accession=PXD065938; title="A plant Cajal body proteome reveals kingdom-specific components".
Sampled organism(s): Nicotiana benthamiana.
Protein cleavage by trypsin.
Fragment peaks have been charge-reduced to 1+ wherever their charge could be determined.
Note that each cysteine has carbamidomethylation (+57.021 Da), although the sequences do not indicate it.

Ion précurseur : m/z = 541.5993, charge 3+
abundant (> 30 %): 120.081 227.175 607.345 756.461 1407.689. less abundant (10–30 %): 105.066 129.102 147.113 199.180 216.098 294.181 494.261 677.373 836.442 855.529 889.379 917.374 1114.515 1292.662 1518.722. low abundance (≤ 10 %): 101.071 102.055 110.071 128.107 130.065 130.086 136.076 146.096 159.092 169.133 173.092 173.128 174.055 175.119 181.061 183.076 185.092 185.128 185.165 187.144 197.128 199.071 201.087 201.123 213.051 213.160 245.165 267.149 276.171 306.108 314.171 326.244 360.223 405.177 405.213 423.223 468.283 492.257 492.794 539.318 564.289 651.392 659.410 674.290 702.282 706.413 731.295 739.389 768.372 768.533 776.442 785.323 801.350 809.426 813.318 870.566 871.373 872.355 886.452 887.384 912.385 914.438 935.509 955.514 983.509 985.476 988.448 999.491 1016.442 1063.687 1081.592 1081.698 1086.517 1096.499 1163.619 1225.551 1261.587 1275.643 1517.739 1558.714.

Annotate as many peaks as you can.
101.071 imm(Q); 102.055 imm(E); 120.081 imm(F); 129.102 y1-H2O; 130.086 y1-NH3; 147.113 y1; 159.092 imm(W); 199.071 b2-NH3; 216.098 b2; 276.171 y2-H2O; 294.181 y2; 314.171 int(LAE); 405.213 y3-H2O; 423.223 y3; 494.261 y4; 607.345 y5; 706.413 y6; 731.295 b6; 768.372 y12++; 889.379 a7; 917.374 b7; 988.448 a8; 1016.442 b8; 1163.619 y9; 1275.643 y10-NH3; 1292.662 y10; 1407.689 y11; 1517.739 y12-H2O; 1518.722 y12-NH3

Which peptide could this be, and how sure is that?
SQDERDWVLAEFK
Probability correct: 0.99